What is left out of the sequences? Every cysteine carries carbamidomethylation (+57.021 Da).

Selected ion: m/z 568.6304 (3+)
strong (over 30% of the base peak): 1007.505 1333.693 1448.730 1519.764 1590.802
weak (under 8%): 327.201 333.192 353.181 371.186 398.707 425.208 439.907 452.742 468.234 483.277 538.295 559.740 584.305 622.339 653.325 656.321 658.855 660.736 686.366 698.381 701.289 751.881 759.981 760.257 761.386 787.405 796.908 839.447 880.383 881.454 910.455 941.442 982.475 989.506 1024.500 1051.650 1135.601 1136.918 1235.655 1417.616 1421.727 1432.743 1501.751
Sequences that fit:
  LAADPTKPSGLDLYSR, 0.99
Chemical formula: C75H122N20O25; Share of listed intensity explained: 87%; Backbone bonds with an ion: 12 of 15; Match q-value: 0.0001; Source protein: Mitochondrial phosphate carrier protein (PDIGIT_LOCUS9679, A0A9W4XT27); Observed mass: 1702.869 Da; Peptide ends: one end was not made by the enzyme
Peak identities:
327.201	int PTK
353.181	b4-H2O
371.186	b4
425.208	y3
468.234	b5
538.295	y4
653.325	y5
751.881	y14-NH3 2+
881.454	b9
910.455	y8
989.506	y9-H2O
1007.505	y9
1135.601	y10
1333.693	y12
1448.730	y13
1501.751	y14-H2O
1519.764	y14
1590.802	y15

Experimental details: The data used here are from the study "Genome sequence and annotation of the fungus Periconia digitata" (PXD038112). Species: Periconia digitata. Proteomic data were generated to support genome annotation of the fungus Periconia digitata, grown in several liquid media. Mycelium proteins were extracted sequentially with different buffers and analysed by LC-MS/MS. The digesting enzyme was trypsin. For these measurements the instrument was timsTOF Pro.